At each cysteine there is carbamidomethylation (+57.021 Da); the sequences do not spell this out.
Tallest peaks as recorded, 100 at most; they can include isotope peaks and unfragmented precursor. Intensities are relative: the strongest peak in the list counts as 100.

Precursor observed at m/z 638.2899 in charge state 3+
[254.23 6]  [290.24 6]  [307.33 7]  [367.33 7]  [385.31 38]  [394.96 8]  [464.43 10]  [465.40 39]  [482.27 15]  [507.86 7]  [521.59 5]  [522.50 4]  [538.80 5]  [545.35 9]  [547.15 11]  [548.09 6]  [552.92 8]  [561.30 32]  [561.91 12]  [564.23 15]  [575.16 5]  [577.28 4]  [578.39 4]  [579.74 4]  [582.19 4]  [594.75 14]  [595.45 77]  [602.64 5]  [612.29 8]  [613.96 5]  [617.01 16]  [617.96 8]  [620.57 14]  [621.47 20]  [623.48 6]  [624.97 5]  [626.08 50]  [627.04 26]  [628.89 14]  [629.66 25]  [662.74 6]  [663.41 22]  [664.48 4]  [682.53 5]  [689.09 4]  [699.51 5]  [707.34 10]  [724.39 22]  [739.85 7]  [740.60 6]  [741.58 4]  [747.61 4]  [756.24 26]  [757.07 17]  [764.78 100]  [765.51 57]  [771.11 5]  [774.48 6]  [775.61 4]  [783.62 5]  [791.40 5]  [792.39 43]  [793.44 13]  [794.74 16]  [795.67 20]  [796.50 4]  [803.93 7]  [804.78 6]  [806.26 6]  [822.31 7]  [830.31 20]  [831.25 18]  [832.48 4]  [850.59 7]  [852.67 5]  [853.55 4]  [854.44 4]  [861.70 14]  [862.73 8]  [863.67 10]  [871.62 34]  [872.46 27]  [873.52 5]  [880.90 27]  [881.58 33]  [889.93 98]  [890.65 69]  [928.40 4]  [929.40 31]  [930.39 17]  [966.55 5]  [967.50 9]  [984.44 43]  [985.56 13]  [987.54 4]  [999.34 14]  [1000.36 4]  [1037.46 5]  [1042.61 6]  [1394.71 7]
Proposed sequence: K(+6.02)GDQCEFLHEYDMTK(+6.02) (prob. 0.99)
Molecular formula: C69[13C]12H121N21O28S2; Mass error: -2.9 ppm; Explained intensity: 54%; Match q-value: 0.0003; From protein: Cleavage and polyadenylation specificity factor subunit 4 (Cpsf4, Q8BQZ5); Location: 78-92; Observed mass: 1911.848 Da; Order not shown by the fragments: C5-E6, Y11-D12, T14-K15
Peaks accounted for: 254.23 y2 | 290.24 b3-17 | 307.33 b3 | 367.33 y3-18 | 385.31 y3 | 465.40 y7^2 | 482.27 y4-18 | 561.30 b9^2 | 577.28 b5-18 | 578.39 b5-17 | 595.45 y9^2 or b5 | 617.01 b10-18^2 | 626.08 b10^2 | 663.41 y5 | 664.48 y5 13C | 707.34 b11^2 or b6-17 | 724.39 b6 | 739.85 y11^2 | 764.78 b12^2 | 774.48 y6-18 | 792.39 y6 | 793.44 y6 13C | 803.93 y12^2 | 830.31 b13^2 | 861.70 y13^2 | 871.62 b7 | 880.90 b14^2 or y14-18^2 | 889.93 y14^2 | 929.40 y7 | 930.39 y7 13C | 966.55 b8-18 | 984.44 b8 | 985.56 b8 13C | 1042.61 y8

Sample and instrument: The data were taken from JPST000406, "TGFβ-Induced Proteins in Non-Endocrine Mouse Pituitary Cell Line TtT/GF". Sample origin: Mus musculus. Experimental condition: strain: TtT/GF; material: cultured cells; silac mix: vehicle (light) and TGFβ (heavy); fraction: fraction 5. Digestion: trypsin. Instrument | LTQ Orbitrap. Fragment m/z values are accurate only to about 0.5.